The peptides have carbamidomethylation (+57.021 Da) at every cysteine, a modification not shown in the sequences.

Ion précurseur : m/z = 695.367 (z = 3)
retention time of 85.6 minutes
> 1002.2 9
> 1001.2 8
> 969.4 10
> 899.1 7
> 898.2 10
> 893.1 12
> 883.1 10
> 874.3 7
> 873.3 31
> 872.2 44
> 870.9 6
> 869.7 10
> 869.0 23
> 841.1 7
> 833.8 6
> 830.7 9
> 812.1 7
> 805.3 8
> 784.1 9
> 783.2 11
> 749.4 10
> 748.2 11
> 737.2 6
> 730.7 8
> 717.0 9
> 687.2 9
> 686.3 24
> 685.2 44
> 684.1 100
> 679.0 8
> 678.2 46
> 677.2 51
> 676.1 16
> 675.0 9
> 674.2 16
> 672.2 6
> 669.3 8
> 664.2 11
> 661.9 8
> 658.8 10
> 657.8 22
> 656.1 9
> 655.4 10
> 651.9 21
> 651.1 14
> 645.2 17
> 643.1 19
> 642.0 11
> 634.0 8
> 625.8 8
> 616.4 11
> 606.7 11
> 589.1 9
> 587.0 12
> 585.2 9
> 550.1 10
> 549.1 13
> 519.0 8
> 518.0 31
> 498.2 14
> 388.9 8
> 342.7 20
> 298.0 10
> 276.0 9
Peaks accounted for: 587.0 (y5) | 684.1 (y6 +P) | 342.7 (y6++) | 783.2 (y7 +V) | 585.2 (y11++) | 748.2 (y14++ +QPT) | 589.1 (b6) | 717.0 (b7 +Q) | 651.1 (b13++) | 841.1 (b17++) | 898.2 (b9-NH3 or b18++) | 685.2 (y6 isotope)
Leading candidate: GDATMLQPTLMAAVPAILDR
P(correct): 90%
Modifications: none
Molecular formula: C90H154N24O28S2
Theoretical neutral mass: 2083.0806 Da
Intensity explained: 26%
Bond coverage: 7 of 19
Neutral mass: 2083.079 Da
Order not fixed by the main ion series: G1-L6, P8-T9, L10-A13, A16-I17, L18-R20

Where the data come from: Digestion of the proteins employed trypsin. Note that fragmentation was by CID. Fragment masses are of low resolution, good to about 0.5 m/z.